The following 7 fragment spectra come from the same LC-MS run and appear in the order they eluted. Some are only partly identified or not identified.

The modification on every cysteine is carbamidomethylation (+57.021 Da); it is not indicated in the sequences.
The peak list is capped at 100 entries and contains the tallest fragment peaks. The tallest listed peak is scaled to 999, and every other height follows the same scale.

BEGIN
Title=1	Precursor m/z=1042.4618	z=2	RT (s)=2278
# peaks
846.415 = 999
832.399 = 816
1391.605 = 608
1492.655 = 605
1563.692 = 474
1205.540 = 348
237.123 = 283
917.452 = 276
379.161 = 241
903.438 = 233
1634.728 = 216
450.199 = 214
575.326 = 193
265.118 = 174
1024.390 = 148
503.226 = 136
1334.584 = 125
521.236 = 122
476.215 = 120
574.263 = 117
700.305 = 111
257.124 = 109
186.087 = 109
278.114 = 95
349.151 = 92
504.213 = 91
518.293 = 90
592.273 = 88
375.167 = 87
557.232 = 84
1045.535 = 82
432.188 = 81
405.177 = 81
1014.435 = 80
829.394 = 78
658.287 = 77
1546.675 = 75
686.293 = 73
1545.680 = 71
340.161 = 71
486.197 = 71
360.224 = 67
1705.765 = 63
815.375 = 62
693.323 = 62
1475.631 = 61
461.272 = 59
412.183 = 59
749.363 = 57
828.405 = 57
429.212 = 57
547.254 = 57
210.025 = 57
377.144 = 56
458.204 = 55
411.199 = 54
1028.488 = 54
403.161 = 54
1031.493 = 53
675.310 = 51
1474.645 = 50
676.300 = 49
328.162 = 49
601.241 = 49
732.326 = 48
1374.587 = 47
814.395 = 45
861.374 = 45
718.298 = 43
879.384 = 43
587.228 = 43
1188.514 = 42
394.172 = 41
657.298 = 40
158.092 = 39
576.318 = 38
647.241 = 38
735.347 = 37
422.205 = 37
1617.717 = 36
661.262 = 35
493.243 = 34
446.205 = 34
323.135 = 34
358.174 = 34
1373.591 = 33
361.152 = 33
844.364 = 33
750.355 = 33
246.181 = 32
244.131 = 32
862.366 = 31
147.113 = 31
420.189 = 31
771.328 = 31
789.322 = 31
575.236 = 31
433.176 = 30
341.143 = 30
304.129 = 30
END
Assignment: no reliable match
Observed mass: 2082.909 Da

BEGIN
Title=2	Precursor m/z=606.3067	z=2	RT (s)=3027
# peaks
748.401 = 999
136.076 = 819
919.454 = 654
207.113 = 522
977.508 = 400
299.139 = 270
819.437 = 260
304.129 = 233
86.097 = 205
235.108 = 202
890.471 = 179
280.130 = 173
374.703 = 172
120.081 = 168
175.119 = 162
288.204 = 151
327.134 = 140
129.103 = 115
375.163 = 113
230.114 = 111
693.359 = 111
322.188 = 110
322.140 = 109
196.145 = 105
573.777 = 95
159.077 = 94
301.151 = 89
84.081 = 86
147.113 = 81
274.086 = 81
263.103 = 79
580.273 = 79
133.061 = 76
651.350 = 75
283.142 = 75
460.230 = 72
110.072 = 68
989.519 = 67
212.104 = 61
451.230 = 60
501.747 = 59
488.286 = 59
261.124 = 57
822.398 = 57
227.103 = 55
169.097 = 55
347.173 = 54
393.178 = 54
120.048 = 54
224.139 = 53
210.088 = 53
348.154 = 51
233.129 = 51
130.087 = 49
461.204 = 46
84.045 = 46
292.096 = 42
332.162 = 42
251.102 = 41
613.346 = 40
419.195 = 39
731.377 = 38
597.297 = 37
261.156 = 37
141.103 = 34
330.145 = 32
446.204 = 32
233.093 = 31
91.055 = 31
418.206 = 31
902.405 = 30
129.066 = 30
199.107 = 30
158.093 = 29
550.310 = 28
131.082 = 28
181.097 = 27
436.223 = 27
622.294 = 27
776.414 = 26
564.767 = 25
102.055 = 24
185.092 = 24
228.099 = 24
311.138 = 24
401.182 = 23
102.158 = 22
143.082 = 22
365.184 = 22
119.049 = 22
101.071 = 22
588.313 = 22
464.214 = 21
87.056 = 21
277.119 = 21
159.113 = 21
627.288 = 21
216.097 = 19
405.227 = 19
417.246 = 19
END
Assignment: no reliable match
Observed mass: 1210.599 Da

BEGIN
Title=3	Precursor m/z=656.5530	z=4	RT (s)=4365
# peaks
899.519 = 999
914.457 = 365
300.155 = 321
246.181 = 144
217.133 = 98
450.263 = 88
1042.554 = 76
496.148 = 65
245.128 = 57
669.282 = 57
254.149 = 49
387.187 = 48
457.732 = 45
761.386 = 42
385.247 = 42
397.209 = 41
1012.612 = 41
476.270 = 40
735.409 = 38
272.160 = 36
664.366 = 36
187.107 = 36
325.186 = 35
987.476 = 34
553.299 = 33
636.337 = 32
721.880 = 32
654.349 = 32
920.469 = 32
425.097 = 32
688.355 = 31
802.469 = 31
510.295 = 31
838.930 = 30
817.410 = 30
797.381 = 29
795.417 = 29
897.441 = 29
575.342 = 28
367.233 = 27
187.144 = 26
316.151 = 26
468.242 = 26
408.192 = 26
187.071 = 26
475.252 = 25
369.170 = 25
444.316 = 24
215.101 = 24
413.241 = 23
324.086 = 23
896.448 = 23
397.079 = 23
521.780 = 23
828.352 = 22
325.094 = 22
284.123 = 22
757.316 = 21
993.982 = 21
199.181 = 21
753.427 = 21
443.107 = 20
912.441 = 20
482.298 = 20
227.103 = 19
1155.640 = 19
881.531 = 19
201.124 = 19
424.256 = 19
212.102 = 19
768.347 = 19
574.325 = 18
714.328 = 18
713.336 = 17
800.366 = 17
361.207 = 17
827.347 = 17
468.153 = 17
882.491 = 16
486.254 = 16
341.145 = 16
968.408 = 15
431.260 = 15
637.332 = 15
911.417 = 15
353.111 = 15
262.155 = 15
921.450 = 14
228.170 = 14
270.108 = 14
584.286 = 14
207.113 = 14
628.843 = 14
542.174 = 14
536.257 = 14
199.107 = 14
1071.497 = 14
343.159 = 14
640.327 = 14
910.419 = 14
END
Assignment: no confident match
Observed mass: 2622.183 Da
A peptide near this m/z would explain some peaks: ADLIPNLVETVK, charge 2, m/z 656.38; its peaks: 187.071 = b2; 246.181 = y2; 300.155 = b3; 413.241 = b4; 476.270 = y4; 510.295 = b5; 575.342 = y5; 802.469 = y7; 899.519 = y8

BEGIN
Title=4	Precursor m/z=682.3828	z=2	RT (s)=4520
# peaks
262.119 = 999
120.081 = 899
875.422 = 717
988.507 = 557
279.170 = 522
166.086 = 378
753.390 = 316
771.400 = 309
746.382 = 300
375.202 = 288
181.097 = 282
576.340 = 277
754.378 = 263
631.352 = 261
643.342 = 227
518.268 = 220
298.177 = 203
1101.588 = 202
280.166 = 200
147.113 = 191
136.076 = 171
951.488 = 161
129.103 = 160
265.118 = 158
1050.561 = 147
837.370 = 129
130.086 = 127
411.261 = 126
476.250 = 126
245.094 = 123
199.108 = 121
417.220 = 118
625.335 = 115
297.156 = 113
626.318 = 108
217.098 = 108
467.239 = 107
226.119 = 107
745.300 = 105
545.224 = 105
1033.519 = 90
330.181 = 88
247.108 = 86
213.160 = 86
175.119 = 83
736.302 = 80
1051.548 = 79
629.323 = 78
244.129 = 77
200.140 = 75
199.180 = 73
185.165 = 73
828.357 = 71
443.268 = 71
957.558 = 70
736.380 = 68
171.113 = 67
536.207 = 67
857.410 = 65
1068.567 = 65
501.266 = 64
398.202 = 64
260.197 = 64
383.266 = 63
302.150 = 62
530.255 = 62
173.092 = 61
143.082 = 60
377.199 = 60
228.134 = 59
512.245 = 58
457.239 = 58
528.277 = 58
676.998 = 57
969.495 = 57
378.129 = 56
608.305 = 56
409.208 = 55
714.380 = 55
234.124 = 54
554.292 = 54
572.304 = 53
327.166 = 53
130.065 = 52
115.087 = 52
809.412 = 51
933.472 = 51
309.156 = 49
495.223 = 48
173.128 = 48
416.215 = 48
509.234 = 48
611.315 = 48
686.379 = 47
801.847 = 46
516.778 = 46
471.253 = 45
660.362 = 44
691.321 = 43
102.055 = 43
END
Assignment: no reliable match
Observed mass: 1362.751 Da
A peptide near this m/z would explain some peaks: FNIIEDITGANR, charge 2, m/z 681.85; its peaks: 175.119 = y1; 262.119 = b2; 375.202 = b3; 417.220 = y4; 518.268 = y5; 631.352 = y6; 746.382 = y7; 875.422 = y8; 988.507 = y9; 1101.588 = y10

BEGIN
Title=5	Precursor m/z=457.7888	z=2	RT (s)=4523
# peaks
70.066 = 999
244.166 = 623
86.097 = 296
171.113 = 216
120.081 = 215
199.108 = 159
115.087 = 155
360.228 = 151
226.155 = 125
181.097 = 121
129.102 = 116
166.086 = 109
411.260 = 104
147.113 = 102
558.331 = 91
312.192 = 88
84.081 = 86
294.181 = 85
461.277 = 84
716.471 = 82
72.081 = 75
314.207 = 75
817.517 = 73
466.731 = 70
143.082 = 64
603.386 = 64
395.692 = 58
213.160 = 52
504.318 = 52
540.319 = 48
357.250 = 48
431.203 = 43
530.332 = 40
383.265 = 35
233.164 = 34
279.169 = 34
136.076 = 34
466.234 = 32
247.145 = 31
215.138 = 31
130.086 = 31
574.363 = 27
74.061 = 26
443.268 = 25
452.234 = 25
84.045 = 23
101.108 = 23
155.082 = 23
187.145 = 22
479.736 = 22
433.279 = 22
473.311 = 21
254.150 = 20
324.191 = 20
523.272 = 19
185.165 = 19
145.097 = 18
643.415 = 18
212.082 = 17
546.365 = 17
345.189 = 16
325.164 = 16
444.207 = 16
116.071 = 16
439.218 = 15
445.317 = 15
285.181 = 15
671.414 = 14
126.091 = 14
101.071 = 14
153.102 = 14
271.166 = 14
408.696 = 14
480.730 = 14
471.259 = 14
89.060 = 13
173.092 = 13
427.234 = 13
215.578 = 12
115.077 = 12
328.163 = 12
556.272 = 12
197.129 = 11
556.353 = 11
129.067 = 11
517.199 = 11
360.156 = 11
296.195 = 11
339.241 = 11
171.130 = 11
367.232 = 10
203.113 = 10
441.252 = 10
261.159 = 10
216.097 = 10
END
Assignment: GAKSITIPK (0.25)
Observed mass: 913.563 Da
Annotated peaks: 147.113 = y1; 244.166 = y2; 357.250 = y3; 129.067 = b2; 558.331 = b6; 671.414 = b7; 129.102 = y1-18; 130.086 = y1-17; 226.155 = y2-18; 339.241 = y3-18; 540.319 = b6-18; 101.071 = a2; 530.332 = a6; 643.415 = a7; 294.181 = int TIP-18; 312.192 = int TIP; 70.066 = imm. P; 74.061 = imm. T; 84.081 = imm. K-17; 86.097 = imm. L/I; 101.108 = imm. K

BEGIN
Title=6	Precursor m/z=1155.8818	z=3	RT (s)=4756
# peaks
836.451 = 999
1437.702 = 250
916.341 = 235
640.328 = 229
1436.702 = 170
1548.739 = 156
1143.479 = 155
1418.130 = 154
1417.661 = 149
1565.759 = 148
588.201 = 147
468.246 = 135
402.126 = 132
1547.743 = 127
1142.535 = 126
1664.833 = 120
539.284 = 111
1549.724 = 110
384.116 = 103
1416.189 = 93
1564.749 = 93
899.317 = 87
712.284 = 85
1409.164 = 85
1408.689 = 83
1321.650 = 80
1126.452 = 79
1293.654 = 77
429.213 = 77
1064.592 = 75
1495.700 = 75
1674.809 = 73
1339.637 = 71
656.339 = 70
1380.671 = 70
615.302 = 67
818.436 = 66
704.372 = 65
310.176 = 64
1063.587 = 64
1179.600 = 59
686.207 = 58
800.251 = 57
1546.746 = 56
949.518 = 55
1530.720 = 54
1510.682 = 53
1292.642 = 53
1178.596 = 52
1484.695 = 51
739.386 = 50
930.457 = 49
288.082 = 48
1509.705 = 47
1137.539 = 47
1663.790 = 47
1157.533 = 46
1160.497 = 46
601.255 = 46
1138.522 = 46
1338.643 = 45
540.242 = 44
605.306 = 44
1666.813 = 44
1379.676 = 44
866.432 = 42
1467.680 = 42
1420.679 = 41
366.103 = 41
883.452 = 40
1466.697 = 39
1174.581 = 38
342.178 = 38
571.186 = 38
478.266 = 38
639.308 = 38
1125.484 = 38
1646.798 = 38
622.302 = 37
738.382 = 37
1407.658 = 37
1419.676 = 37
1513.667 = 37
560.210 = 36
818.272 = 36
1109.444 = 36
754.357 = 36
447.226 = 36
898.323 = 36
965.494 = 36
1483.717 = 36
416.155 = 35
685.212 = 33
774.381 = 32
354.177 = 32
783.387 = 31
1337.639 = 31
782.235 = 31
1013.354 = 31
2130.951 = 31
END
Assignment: unknown
Observed mass: 3464.624 Da

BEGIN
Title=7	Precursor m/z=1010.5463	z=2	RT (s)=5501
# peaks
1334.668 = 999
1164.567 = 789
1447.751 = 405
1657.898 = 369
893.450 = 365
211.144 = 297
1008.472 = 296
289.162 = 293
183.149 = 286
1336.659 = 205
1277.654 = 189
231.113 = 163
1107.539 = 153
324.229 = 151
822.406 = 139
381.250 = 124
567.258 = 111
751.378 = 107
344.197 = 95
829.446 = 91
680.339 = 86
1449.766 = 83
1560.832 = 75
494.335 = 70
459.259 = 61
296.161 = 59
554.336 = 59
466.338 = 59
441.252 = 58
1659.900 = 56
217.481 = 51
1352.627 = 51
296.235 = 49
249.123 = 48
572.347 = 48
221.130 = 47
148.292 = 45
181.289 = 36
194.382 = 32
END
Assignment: not identified
Observed mass: 2019.078 Da

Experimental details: Organism(s): Segatella baroniae B14. Prevotella bryantii B14 was grown anaerobically with or without monensin (ethanol vehicle control) and sampled over 72 h for label-free proteomics. The design compares monensin-treated and control cultures across time points, with triplicate cultures. Protein extraction, SDS-PAGE, in-gel tryptic digest, STAGE tips; nano-LC (C18, 110 min gradient) on Q Exactive HF-X, label-free quantification with MaxQuant. Recorded for this sample: strain: B14; material: cells; medium: M2-B. The sample was digested using trypsin. Fragmentation was carried out by HCD.